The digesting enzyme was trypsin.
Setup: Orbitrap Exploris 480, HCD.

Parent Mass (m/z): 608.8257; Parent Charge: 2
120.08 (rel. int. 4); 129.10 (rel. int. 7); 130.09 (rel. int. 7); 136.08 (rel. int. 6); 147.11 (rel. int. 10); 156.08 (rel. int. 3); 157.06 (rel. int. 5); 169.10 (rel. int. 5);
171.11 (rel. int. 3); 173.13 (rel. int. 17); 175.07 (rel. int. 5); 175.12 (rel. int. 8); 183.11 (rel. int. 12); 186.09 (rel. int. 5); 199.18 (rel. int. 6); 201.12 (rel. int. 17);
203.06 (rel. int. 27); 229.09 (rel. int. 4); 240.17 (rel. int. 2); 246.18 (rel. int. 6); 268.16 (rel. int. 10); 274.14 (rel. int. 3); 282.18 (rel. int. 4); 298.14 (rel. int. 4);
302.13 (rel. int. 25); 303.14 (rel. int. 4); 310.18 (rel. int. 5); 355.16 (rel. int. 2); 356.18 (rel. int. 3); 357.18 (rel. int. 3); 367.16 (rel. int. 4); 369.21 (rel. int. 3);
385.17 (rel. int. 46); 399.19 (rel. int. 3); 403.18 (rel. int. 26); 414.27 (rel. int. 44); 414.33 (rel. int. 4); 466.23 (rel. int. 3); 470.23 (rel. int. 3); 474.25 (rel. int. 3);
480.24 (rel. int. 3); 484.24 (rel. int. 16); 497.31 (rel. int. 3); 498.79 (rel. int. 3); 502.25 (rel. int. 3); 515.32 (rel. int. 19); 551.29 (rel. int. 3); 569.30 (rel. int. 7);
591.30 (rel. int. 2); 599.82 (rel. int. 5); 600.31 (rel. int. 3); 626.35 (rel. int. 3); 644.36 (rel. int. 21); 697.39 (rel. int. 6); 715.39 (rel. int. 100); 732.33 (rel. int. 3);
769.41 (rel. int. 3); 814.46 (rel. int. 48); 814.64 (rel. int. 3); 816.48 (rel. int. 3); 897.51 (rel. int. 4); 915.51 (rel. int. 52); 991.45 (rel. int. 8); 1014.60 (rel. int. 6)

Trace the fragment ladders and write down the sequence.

The 2+ precursor ion, m/z 608.8257, has neutral mass 1215.637 Da.

y ladder, starting at 19.018 for water plus a proton, read from the C-terminus:
y1 147.11: +128.09 = K
y2 246.18: +99.07 = V
y4 414.27: +168.09 = a gap consistent with A + P
y5 515.32: +101.05 = T
y6 644.36: +129.04 = E
y7 715.39: +71.03 = A
y8 814.46: +99.07 = V
y9 915.51: +101.05 = T
Step from the last y ion to MH+: 301.13 = a gap that this step does not resolve

b series (read from the N-terminus; start 1.007, a proton):
b2 203.06: +202.05 = a gap consistent with D + S
b3 302.13: +99.07 = V
b4 403.18: +101.05 = T
b5 502.25: +99.07 = V

These singly charged ions give only part of the sequence: {202.05}VTVAET{168.09}VK.

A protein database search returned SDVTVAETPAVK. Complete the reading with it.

SD accounts for the 202.05 gap (calc. 202.059).
PA accounts for the 168.09 gap (calc. 168.090).
Its calculated mass is 1215.635 Da, and the precursor gives 1215.637.

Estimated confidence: high
Peak identities: [(715.39, "y(7)+"), (915.51, "y(9)+"), (814.46, "y(8)+"), (385.17, "b(4)-H2O+"), (414.27, "y(4)+"), (203.06, "b(2)+"), (403.18, "b(4)+"), (302.13, "b(3)+"), (644.36, "y(6)+"), (515.32, "y(5)+"), (173.13, "int. VT-CO"), (201.12, "int. VT"), (484.24, "b(5)-H2O+"), (183.11, "int. VT-H2O"), (268.16, "int. PAV"), (147.11, "y(1)+"), (129.10, "y(1)-H2O+"), (130.09, "y(1)-NH3+"), (246.18, "y(2)+"), (697.39, "y(7)-H2O+"), (169.10, "int. PA"), (599.82, "precursor-H2O++"), (175.07, "a(2)+"), (897.51, "y(9)-H2O+"), (498.79, "y(10)-H2O++"), (497.31, "y(5)-H2O+"), (274.14, "a(3)+"), (626.35, "y(6)-H2O+"), (399.19, "int. AETP"), (369.21, "int. TPAV"), (474.25, "a(5)+"), (502.25, "b(5)+"), (600.31, "precursor-NH3++"), (171.11, "int. VA")]